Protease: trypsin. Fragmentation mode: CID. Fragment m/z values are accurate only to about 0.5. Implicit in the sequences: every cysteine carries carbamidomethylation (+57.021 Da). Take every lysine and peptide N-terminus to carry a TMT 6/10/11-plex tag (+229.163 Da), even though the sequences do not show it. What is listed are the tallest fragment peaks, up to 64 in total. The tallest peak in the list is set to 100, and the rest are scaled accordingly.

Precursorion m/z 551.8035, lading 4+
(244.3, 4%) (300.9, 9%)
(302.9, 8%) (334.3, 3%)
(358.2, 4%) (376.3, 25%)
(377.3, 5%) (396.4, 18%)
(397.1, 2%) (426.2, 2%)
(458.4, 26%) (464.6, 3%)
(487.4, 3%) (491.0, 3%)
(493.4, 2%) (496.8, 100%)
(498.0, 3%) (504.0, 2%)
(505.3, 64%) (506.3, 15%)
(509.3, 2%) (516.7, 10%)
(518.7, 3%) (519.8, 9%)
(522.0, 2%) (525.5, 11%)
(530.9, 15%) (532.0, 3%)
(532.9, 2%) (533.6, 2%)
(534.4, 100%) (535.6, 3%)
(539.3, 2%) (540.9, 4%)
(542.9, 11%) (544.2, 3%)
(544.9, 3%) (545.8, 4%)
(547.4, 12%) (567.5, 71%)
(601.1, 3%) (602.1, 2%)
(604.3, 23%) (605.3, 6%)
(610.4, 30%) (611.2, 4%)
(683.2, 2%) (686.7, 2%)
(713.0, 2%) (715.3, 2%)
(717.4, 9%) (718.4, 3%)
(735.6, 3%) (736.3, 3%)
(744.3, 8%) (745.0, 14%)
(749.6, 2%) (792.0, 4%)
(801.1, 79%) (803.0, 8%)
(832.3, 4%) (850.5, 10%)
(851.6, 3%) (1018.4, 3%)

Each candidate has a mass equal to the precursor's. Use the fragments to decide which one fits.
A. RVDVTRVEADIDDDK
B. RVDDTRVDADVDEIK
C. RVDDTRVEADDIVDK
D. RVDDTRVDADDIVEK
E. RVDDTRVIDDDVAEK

D

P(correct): 99%
Annotated peaks: b3²⁺ (300.9) | y1 (376.3) | y1 isotope (377.3) | b8³⁺ (396.4) | b10³⁺ (458.4) | b11³⁺ (496.8) | y2 (505.3) | y2 isotope (506.3) | b12³⁺ (534.4) | prec-H2O⁴⁺ (547.4) | y8²⁺ (567.5) | y3 (604.3) | y3 isotope (605.3) | b14³⁺ (610.4) | b4 (715.3) | y4 (717.4) | y4 isotope (718.4) | b12²⁺ (801.1) | y12²⁺ (803.0) | b13²⁺ (850.5)